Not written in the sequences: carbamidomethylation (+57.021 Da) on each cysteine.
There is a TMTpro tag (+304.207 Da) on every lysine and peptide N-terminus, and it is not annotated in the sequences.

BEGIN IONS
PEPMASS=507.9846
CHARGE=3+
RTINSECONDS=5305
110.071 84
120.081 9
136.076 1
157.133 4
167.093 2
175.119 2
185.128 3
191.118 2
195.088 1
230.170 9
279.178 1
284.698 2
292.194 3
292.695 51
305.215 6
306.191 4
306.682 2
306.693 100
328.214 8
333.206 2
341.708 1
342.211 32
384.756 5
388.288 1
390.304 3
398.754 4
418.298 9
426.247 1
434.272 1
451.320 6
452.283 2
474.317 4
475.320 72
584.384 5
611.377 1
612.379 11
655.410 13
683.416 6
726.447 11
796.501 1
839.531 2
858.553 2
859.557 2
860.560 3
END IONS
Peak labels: 451.320 is y1, 655.410 is y3, 726.447 is y4, 839.531 is y5, 418.298 is b1, 475.320 is b2, 612.379 is b3, 306.693 is b3++, 683.416 is b4, 342.211 is b4++, 796.501 is b5, 398.754 is b5++, 434.272 is b6++, 333.206 is b4-H2O++, 390.304 is a1, 584.384 is a3, 157.133 is internal-AI-CO, 167.093 is internal-GH-CO, 185.128 is internal-AI, 195.088 is internal-GH, 110.071 is immonium H, 120.081 is immonium F, 305.215 is intact tag
Putative peptide: LGHAIAFGK
How sure: 99%
Next best: none in contention
Molecular formula: C59[13C]14H118N14[15N]4O16; Matched intensity: 78%; Bond coverage: 7 of 8; Protein match: Lanosterol 14-alpha demethylase (CYP51A1, Q16850); Residues: 77-85; Organism: Homo sapiens; Stretches of unproven order: F7-G8

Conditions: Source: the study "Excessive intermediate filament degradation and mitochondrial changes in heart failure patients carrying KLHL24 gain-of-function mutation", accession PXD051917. Organism of origin: Homo sapiens. Protein cleavage by trypsin. Mass spectrometer Orbitrap Exploris 480, fragmentation HCD.